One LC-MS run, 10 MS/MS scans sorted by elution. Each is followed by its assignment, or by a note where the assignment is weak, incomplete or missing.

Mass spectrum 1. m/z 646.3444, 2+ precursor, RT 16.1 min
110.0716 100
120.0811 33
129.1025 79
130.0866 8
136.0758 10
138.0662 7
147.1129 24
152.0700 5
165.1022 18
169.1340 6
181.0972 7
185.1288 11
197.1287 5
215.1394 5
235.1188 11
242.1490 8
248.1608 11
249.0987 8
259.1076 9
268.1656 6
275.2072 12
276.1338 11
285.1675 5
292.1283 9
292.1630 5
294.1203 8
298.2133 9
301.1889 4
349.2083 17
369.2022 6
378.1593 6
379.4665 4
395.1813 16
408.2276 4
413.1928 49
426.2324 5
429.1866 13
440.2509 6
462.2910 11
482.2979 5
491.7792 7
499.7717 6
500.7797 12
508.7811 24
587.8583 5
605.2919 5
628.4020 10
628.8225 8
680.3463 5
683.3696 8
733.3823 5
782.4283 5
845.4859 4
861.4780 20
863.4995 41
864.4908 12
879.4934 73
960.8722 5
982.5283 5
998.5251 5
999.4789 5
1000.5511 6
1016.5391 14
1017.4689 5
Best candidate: not identified

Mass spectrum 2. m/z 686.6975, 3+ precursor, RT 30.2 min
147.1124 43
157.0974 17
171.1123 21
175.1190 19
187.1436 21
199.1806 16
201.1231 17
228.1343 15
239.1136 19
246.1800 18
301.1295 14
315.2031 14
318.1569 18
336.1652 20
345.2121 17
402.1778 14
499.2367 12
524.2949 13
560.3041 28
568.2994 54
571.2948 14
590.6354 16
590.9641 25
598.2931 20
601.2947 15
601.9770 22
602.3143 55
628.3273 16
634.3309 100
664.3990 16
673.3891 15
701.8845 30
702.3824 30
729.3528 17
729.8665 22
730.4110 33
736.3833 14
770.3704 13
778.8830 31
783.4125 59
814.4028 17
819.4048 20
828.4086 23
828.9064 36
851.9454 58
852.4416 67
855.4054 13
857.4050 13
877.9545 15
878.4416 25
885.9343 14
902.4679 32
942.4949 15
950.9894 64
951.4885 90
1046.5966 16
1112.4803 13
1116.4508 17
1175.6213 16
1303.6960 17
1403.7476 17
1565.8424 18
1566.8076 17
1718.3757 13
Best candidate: GVPTHYVQELSDRETVVK at M+1 (confidence 0.99)
Interpreted peaks: y1 147.1124; y2 246.1800; y9 1046.5966; y10 1175.6213; y11 1303.6960; y12^2+ 701.8845; y13 1565.8424; y13^2+ 783.4125; y14^2+ 851.9454; y15^2+ 902.4679; y15^3+ 601.9770; y16^2+ 950.9894; y16^3+ 634.3309; b2 157.0974; y16-17^2+ 942.4949; b7-18 736.3833; internal-PTH-18 318.1569; internal-PTH 336.1652; internal-THY 402.1778; y15^3+ M+1 602.3143; y12^2+ M+1 702.3824; y14^2+ M+1 852.4416; y16^2+ M+1 951.4885

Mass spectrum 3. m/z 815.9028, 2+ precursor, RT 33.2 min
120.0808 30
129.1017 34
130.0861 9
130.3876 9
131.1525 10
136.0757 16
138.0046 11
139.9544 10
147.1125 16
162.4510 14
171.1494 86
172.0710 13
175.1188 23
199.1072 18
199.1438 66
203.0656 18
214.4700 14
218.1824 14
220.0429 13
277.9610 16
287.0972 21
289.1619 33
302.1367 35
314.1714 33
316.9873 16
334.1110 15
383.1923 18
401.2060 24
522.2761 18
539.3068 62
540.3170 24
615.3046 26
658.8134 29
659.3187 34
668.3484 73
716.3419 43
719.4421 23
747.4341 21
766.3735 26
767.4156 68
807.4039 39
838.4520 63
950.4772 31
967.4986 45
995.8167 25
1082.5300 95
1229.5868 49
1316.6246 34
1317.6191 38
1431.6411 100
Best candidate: VVDSFDEAVEHINR at M+1 (confidence 0.99)
Interpreted peaks: y1 175.1188; y2 289.1619; y4 539.3068; y5 668.3484; y6 767.4156; y7 838.4520; y8 967.4986; y9 1082.5300; y10 1229.5868; y10^2+ 615.3046; y11 1316.6246; y11^2+ 658.8134; y12 1431.6411; b2 199.1438; b3 314.1714; b4 401.2060; y4-17 522.2761; y8-17 950.4772; b4-18 383.1923; a2 171.1494; internal-DS 203.0656; internal-VDS 302.1367; immonium F 120.0808; y11^2+ M+1 659.3187; y11 M+1 1317.6191

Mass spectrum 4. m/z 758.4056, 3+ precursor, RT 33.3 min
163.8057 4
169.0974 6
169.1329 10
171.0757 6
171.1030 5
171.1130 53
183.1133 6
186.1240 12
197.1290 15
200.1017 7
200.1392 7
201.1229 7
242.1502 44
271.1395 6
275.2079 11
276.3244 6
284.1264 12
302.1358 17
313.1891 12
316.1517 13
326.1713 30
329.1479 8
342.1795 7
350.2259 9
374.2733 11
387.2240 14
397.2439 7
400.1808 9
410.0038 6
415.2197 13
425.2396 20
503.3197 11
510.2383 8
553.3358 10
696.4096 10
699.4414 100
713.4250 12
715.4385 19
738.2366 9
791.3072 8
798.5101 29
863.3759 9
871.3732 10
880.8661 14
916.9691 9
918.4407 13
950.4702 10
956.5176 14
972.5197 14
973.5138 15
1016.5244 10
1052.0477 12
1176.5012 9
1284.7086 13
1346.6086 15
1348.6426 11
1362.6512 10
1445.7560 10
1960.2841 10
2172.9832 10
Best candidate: unknown

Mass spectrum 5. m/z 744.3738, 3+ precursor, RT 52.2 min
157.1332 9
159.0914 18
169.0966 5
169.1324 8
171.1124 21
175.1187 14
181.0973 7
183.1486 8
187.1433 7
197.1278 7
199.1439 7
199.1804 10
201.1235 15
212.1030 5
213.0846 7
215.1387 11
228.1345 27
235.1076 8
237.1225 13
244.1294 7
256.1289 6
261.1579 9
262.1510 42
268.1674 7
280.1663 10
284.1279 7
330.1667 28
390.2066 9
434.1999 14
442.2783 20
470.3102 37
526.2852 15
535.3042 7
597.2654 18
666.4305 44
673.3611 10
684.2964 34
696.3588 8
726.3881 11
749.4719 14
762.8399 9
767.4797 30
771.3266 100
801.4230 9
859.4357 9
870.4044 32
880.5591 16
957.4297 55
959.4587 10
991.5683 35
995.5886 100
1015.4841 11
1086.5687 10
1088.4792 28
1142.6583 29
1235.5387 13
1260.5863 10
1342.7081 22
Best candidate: RITVPVTIDFMSVSSYGDSR at M+1 (confidence 0.90)
Interpreted peaks: y1 175.1187; y2 262.1510; y4 434.1999; y5 597.2654; y6 684.2964; y7 771.3266; y8 870.4044; y9 957.4297; y10 1088.4792; y11 1235.5387; b4 470.3102; b6 666.4305; b7 767.4797; b8 880.5591; b9 995.5886; b10 1142.6583; b7-18 749.4719; b12-18 1342.7081; internal-VP-28 169.1324; internal-IT-28 187.1433; internal-VP 197.1278; internal-TV 201.1235; internal-IT 215.1387; internal-TID 330.1667; internal-PVTID 526.2852; internal-PVTIDF 673.3611

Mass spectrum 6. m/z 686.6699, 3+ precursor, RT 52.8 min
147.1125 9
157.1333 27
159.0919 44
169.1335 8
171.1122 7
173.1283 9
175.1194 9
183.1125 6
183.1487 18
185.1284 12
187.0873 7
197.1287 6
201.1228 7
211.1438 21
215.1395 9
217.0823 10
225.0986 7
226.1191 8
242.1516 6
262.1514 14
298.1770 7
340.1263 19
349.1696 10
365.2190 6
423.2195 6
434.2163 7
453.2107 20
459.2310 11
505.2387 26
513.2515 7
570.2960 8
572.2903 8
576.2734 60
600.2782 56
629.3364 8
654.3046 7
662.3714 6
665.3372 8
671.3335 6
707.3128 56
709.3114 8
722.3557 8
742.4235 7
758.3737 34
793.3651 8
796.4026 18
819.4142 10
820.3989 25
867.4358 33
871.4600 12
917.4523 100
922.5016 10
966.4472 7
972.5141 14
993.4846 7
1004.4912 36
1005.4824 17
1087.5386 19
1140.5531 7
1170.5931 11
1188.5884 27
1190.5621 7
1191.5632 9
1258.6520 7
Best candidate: SHDIFPVAWSPLMAGGESR at M+1 (confidence 0.99)
Interpreted peaks: y1 175.1194; y2 262.1514; y5 505.2387; y6 576.2734; y7 707.3128; y8 820.3989; y9 917.4523; y9^2+ 459.2310; y10 1004.4912; y11 1190.5621; b2 225.0986; b3 340.1263; b4 453.2107; b5 600.2782; b6^2+ 349.1696; b7 796.4026; b8 867.4358; b8^2+ 434.2163; b10 1140.5531; internal-PV-28 169.1335; internal-VA 171.1122; internal-PL-28 183.1487; internal-PV 197.1287; internal-PL 211.1438; internal-ES 217.0823; internal-SPL 298.1770; immonium W 159.0919; y11 M+1 1191.5632

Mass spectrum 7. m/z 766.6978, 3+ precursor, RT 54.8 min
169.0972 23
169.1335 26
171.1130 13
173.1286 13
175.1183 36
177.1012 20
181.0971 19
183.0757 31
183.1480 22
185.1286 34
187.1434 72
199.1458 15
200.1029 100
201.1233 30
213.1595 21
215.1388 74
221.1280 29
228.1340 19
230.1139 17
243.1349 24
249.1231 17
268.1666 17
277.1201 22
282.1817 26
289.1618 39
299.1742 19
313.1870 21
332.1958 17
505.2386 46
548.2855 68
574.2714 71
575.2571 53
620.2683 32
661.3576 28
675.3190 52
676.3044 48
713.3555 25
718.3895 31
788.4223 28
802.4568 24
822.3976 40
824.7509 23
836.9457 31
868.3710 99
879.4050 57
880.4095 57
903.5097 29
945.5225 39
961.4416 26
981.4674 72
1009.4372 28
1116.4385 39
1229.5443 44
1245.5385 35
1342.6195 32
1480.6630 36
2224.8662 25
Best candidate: TILEDDC[+57.0215]ELNILTFDSEGGR at M+1 (confidence 0.90)
Interpreted peaks: y1 175.1183; y3 289.1618; y5 505.2386; y6 620.2683; y8 868.3710; y9 981.4674; b2 215.1388; a2 187.1434

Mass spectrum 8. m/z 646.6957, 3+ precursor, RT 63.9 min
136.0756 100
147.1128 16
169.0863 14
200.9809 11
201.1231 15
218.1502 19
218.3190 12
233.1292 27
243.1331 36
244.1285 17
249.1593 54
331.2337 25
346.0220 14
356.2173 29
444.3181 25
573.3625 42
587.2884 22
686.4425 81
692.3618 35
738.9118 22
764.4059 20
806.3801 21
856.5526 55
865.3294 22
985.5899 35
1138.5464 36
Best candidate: YLDKTAPYEGILELLAK at M+1 (confidence 0.99)
Interpreted peaks: y1 147.1128; y2 218.1502; y3 331.2337; y4 444.3181; y5 573.3625; y6 686.4425; y8 856.5526; y9 985.5899; b6 692.3618; b10 1138.5464; y2-17 201.1231; a2 249.1593; internal-LE 243.1331; internal-DK 244.1285; internal-ILE 356.2173; immonium Y 136.0756

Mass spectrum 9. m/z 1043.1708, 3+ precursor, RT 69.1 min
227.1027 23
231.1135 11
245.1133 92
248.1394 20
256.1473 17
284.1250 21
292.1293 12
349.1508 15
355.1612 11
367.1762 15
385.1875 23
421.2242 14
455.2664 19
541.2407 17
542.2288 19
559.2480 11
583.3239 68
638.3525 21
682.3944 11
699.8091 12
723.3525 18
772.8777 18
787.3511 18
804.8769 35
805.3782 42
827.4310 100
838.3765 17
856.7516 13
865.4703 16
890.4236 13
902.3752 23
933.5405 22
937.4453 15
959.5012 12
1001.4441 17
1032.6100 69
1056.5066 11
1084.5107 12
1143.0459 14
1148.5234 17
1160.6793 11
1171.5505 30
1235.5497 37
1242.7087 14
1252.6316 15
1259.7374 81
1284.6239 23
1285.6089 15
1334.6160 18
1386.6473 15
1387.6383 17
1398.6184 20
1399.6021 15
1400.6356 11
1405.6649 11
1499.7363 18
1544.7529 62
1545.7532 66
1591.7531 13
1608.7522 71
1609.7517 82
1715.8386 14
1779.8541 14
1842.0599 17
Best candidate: QFGPEPWTLYQGLPLYSFVDNHDVM[+15.9949]R at M+2 (confidence 0.85) or anything else (confidence 0.15)
Interpreted peaks: y3 421.2242; y6 787.3511; y7 902.3752; y8 1001.4441; y9 1148.5234; y10 1235.5497; y11 1398.6184; y11^2+ 699.8091; y13 1608.7522; y13^2+ 804.8769; b5 559.2480; b9 1056.5066; y6-64 723.3525; y7-64 838.3765; y8-64 937.4453; y9-64 1084.5107; y10-64 1171.5505; y11-64 1334.6160; y13-64 1544.7529; y13-64^2+ 772.8777; b5-18 541.2407; b5-17 542.2288; b12-18 1386.6473; b12-17 1387.6383; b13-18 1499.7363; a2 248.1394; internal-GPE 284.1250; internal-YQG 349.1508; internal-PWT-18 367.1762; internal-PWT 385.1875; y13^2+ M+1 805.3782; y13-64 M+1 1545.7532; y13 M+1 1609.7517

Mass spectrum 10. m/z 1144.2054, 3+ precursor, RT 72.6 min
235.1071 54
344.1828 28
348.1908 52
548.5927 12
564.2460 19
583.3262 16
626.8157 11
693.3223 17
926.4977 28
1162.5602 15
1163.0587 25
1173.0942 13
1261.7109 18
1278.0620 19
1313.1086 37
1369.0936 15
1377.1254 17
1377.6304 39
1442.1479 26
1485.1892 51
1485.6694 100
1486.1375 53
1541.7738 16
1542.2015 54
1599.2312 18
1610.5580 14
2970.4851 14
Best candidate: AYLISEEAN[+0.9840]DLLQDVREFC[+57.0215]ENEVKEQC[+57.0215]K (confidence 0.45) or AYLISEEANDLLQDVREFC[+57.0215]EN[+0.9840]EVKEQC[+57.0215]K (confidence 0.25) or AYLISEEANDLLQ[+0.9840]DVREFC[+57.0215]ENEVKEQC[+57.0215]K (confidence 0.10) or anything else (confidence 0.20)
Interpreted peaks (first sequence): y4 564.2460; y18^2+ 1162.5602; y21^2+ 1313.1086; y22^2+ 1377.6304; y23^2+ 1442.1479; y24^2+ 1485.6694; y25^2+ 1542.2015; b2 235.1071; b3 348.1908; y22-17^2+ 1369.0936; y18^2+ M+1 1163.0587

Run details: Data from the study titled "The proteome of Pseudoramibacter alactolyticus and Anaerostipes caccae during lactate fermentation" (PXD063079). The study's record names Anaerostipes caccae and Pseudoramibacter alactolyticus. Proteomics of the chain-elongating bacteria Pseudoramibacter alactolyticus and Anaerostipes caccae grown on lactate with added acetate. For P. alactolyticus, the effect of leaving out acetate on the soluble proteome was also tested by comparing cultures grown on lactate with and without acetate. Recorded for this sample: material: cells; time: mid-exponential phase. Enzyme used for proteolysis: trypsin. Spectra were recorded on Q Exactive using HCD fragmentation.